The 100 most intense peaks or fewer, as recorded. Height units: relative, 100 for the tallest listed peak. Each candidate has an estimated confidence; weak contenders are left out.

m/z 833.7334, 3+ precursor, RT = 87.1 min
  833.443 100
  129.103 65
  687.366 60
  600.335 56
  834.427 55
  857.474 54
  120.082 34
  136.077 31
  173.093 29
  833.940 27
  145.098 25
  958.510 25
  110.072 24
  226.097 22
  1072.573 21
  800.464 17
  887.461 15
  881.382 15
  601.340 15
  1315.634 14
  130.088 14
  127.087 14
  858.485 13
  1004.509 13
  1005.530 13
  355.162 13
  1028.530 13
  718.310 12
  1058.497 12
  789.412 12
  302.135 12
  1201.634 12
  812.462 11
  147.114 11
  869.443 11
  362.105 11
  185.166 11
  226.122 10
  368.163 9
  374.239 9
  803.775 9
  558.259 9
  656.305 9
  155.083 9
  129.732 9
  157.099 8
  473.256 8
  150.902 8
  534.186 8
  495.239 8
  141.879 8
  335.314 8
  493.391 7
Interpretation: TAEECLAYFGVNENTGLSPEQVK, probability 0.99
Modified residues: none | Chemical formula: C108H167N27O39S | Calculated monoisotopic mass: 2498.1635 Da | Error: +5.9 ppm | Intensity explained: 55% | Species: Pogona vitticeps | Measured neutral mass: 2498.178 Da
Assignments:
- 129.103: y1-H2O+
- 687.366: y6+
- 600.335: y5+
- 857.474: y8+
- 120.082: imm F
- 136.077: imm Y
- 173.093: b2+
- 145.098: a2+
- 958.510: y9+
- 1072.573: y10+
- 800.464: y7+
- 881.382: b8+
- 601.340: y5+ M+1
- 1315.634: y12+
- 130.088: y1-NH3+
- 858.485: y8+ M+1
- 355.162: int. PEQ
- 718.310: b7+
- 302.135: b3+
- 147.114: y1+
- 368.163: int. YFG
- 374.239: y3+
- 155.083: b2-H2O+
- 157.099: int. GV
- 534.186: b5+

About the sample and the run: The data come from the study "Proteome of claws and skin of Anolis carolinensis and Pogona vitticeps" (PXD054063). Species in the dataset: Anolis carolinensis and Pogona vitticeps. The sample: material: back skin. Proteins were digested with trypsin. Mass spectrometer: Orbitrap Exploris 480. Fragmentation method: HCD.